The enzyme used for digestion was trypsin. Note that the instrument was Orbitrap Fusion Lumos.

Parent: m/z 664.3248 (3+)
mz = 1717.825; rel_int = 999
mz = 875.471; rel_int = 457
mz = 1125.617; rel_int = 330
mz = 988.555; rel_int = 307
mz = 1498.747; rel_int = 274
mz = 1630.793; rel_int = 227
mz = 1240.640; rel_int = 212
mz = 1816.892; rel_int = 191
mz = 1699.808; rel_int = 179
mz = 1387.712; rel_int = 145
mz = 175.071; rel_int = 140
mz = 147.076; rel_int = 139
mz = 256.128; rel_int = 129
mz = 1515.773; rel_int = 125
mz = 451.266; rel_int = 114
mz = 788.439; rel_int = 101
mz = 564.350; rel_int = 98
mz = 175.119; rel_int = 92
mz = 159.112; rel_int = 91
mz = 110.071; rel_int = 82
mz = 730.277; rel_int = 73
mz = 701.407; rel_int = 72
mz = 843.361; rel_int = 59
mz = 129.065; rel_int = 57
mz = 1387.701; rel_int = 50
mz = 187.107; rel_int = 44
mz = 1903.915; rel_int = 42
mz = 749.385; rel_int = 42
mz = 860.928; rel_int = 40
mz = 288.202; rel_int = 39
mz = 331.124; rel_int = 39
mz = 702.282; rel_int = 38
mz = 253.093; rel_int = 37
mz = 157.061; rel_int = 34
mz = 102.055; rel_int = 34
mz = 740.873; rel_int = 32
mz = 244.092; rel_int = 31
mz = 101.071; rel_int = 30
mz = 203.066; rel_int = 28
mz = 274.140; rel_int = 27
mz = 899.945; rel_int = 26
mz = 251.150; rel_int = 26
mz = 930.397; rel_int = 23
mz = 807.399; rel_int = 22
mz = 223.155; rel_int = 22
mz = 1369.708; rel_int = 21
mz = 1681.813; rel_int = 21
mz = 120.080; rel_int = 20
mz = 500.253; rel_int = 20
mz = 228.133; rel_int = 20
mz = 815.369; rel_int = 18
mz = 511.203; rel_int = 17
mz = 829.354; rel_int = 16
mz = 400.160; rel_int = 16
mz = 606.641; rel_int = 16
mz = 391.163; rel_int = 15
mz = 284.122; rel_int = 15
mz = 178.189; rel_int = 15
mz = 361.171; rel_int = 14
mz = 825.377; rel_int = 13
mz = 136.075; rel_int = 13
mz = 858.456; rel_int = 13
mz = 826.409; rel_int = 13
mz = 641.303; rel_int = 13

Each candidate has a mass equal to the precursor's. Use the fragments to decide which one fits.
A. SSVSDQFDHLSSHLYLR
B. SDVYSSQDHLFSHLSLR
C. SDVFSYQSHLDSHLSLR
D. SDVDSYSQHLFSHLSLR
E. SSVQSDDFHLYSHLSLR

Selected: A, SSVSDQFDHLSSHLYLR. Tally of matched b and y ions: 19 for A, 4 for B, 4 for C, 4 for D and 11 for E.

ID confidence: 99%
Interpreted peaks: immonium Q (101.07) | immonium H (110.07) | immonium F (120.08) | immonium Y (136.08) | a2 (147.08) | b2-H2O (157.06) | internal SV-CO (159.11) | b2 (175.07) | y1 (175.12) | internal SV (187.11) | internal SD (203.07) | internal HL-CO (223.16) | internal DQ (244.09) | internal HL (251.15) | internal DH (253.09) | b3-H2O (256.13) | b3 (274.14) | y2 (288.20) | internal SDQ (331.12) | b4 (361.17) | internal DQF (391.16) | internal FDH (400.16) | y3 (451.27) | y4 (564.35) | y5 (701.41) | y12-H2O++ (749.39) | y6 (788.44) | y7 (875.47) | y15-H2O++ (899.95) | y8 (988.56) | y9 (1125.62) | y10 (1240.64) | y11-H2O (1369.71) | y11 (1387.71) | y12-NH3 (1498.75) | y12 (1515.77) | y13 (1630.79) | y14-H2O (1699.81) | y14 (1717.83) | y15 (1816.89) | y16 (1903.92)